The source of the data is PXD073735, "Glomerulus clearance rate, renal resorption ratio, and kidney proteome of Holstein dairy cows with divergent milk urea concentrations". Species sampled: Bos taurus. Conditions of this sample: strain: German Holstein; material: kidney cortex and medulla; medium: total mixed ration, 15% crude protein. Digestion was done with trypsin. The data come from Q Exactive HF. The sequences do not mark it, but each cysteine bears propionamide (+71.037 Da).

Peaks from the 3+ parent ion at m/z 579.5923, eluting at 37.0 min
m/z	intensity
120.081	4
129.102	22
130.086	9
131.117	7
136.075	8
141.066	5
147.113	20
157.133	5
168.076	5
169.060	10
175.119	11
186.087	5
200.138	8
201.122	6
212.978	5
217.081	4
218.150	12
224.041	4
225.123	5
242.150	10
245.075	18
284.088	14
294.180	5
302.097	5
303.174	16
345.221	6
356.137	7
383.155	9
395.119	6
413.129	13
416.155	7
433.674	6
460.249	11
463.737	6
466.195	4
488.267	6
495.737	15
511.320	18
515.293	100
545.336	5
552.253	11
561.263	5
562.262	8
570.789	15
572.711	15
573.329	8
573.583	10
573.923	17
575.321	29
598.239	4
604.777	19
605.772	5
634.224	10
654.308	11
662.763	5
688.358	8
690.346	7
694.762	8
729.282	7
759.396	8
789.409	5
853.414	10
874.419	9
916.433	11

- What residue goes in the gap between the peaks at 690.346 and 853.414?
  The spacing comes out at 163.068. That corresponds to tyrosine (Y), residue mass 163.063.

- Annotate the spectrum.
  147.11 → y1
218.15 → y2
575.32 → y5
690.35 → y6
853.41 → y7
495.74 → y8++
561.26 → y9++
604.78 → y10++
654.31 → y11++
186.09 → b2
129.10 → y1-H2O
130.09 → y1-NH3
200.14 → y2-H2O
201.12 → y2-NH3
511.32 → y5-CH4SO
789.41 → y7-CH4SO
463.74 → y8-CH4SO++
552.25 → y9-H2O++
168.08 → b2-H2O
169.06 → b2-NH3
284.09 → b3-NH3
413.13 → b4-NH3
598.24 → b6-H2O
729.28 → b7-H2O
433.67 → b8-H2O++
694.76 → b12-H2O++
573.58 → precursor-H2O+++
573.92 → precursor-NH3+++
217.08 → internal-DE-CO
245.08 → internal-DE
302.10 → internal-GDE
356.14 → internal-SMH
416.16 → internal-HYD
136.08 → immonium Y

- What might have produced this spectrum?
  QGDEVSMHYDPM(+15.99)IAK (0.99)

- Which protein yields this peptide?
  Methylcrotonoyl-CoA carboxylase subunit alpha, mitochondrial (MCCC1, E1BGC1), residues 446 to 460.

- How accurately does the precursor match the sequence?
  A theoretical m/z of 579.5921 puts the error at +0.3 ppm.

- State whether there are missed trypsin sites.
  Missed cleavages: none.